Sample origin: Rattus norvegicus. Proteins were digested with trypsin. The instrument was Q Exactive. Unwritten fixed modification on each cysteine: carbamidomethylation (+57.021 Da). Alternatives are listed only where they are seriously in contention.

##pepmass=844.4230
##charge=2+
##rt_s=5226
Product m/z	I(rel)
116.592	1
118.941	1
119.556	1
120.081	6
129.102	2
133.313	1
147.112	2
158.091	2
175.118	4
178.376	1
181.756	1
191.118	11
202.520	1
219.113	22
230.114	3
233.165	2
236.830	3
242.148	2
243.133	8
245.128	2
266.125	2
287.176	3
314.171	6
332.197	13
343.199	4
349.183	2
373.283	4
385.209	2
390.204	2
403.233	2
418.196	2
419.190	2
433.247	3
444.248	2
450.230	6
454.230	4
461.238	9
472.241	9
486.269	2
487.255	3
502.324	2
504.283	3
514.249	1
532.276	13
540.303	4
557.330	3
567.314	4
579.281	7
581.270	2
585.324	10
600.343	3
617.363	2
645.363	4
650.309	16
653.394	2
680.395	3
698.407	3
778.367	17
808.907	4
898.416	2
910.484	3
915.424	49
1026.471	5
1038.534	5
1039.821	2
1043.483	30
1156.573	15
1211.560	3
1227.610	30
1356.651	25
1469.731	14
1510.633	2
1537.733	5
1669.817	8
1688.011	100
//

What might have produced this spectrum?
1. AFLEALQHQAETSSR (99%)

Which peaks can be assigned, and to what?
immonium F	120.081
y1-NH3	158.091
y1	175.118
a2	191.118
b2	219.113
LQ internal	242.148
LE internal	243.133
y2-NH3	245.128
QH internal	266.125
LEA internal	314.171
b3	332.197
y3	349.183
FLE internal	390.204
a4	433.247
y4	450.230
b4	461.238
a5	504.283
b5	532.276
y5	579.281
a6	617.363
b6	645.363
y6	650.309
y7	778.367
y14(2+)	808.907
b8	910.484
y8	915.424
y9-NH3	1026.471
b9	1038.534
y9	1043.483
y10	1156.573
y11	1227.610
y12	1356.651
y13	1469.731

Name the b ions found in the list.
b2, b3, b4, b5, b6, b8 and b9.

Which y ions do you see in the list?
y1, y3, y4, y5, y6, y7, y8, y9, y10, y11, y12, y13 and y14.

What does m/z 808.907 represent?
That peak, m/z 808.907, is y14(2+): the last 14 residues (FLEALQHQAETSSR), charge 2+.